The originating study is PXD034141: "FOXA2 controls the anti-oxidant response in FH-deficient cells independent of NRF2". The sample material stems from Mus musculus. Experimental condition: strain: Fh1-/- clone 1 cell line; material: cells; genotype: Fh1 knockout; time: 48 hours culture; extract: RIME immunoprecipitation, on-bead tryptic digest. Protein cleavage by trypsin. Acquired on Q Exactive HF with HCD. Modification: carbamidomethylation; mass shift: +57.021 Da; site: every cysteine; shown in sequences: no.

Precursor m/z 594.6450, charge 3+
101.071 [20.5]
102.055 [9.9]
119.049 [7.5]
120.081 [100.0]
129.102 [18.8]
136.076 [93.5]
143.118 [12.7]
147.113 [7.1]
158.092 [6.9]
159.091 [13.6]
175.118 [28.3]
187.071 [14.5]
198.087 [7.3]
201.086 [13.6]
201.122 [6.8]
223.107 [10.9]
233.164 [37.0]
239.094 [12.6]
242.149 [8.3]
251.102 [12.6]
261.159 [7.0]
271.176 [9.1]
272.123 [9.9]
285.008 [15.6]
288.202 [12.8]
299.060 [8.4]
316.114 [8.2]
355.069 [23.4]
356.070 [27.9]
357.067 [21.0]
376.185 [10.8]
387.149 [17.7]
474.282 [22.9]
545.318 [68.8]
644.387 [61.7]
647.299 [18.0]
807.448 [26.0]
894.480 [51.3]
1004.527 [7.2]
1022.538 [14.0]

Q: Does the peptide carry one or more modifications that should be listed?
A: Yes, namely deamidation on N3.

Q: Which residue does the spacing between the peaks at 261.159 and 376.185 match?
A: Observed 115.026, residue mass 115.027, matched to asparagine (N) with deamidation.

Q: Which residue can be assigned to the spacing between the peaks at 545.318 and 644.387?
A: The step is 99.069; valine (V) has residue mass 99.068 and matches it.

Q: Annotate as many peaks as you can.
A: y(1) (175.118) | y(2) (288.202) | y(3) (474.282) | y(4) (545.318) | y(5) (644.387) | y(6) (807.448) | y(7) (894.480) | y(8) (1022.538) | b(2) (261.159) | b(3) (376.185) | b(6) (647.299) | y(1)-NH3 (158.092) | y(2)-NH3 (271.176) | y(8)-H2O (1004.527) | a(2) (233.164) | int(N(+0.98)A) (187.071) | int(AE) (201.086) | int(SY-CO) (223.107) | int(LQ) (242.149) | int(SY) (251.102) | int(AEA) (272.123) | int(N(+0.98)AE) (316.114) | int(N(+0.98)AEA) (387.149) | Q immonium (101.071) | E immonium (102.055) | F immonium (120.081) | Y immonium (136.076) | W immonium (159.091)

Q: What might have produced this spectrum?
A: FLN(+0.98)AEALQSYVAWLR
Confidence in the match: confident

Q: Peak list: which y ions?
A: y1, y2, y3, y4, y5, y6, y7 and y8.